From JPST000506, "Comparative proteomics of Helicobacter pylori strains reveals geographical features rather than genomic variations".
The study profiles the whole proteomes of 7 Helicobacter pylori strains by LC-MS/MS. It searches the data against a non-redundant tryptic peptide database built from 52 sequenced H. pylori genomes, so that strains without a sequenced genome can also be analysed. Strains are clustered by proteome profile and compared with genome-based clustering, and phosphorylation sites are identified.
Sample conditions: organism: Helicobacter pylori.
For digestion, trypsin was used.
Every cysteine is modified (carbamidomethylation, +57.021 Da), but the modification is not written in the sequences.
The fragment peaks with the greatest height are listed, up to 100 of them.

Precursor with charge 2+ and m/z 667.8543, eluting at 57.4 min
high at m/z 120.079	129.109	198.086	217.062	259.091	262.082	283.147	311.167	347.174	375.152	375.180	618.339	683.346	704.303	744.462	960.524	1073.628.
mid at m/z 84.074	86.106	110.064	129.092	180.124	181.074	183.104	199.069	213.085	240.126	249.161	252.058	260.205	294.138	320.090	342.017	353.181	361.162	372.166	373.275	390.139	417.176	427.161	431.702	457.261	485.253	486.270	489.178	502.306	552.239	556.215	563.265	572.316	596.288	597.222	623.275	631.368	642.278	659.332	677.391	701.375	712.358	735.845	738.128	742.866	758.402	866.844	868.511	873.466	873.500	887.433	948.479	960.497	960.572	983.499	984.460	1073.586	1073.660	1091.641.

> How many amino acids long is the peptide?
Its length is 11 residues.

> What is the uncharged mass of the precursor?
(m/z − 1.00728) × 2 = 1333.694 Da.

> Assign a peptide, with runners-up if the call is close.
- M[+15.9949]NLSEIEELIK: 99%

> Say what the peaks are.
198.086 b2-CH4SO; 262.082 b2; 347.174 a3; 744.462 y6; 960.524 y8; 1073.628 y9; 373.275 y3; 631.368 y5; 659.332 parent-NH3 2+; 873.500 y7

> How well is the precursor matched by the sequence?
Calculated m/z: 667.8472; error: +10.6 ppm.